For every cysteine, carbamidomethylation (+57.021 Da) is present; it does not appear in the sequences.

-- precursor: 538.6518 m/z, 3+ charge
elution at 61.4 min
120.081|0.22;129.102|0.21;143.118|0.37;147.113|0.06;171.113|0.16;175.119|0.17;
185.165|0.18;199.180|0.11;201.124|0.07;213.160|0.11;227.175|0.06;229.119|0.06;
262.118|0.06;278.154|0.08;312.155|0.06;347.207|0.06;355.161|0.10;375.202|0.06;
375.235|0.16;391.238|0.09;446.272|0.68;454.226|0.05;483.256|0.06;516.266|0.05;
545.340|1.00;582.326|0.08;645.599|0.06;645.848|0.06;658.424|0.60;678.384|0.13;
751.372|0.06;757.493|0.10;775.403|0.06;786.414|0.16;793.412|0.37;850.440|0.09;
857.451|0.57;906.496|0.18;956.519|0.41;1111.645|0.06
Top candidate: FGGLKPDAAVIVATVR
Reliability: confident
Chemical formula: C74H124N20O20 | Theoretical neutral mass: 1612.9301 Da | Intensity explained: 74% | Bond coverage: 10 of 15 | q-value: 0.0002 | Measured neutral mass: 1612.934 Da | Residues the ladder does not order: F1-G3, P6-A8, T14-V15
Matched peaks: y1 = 175.119, y3 = 375.235, y4 = 446.272, y5 = 545.340, y6 = 658.424, y7 = 757.493, y11 = 1111.645, b3 = 262.118, b4 = 375.202, b8 = 786.414, b9 = 857.451, b10 = 956.519, a4 = 347.207, int. GL-28 = 143.118, int. GL = 171.113, int. VI-28 = 185.165, int. TV = 201.124, int. VI = 213.160, int. PDAA = 355.161, int. PDAAV = 454.226, Imm-F = 120.081

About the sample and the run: Protease used: trypsin. The spectra come from Orbitrap Exploris 480, and fragmentation was by HCD.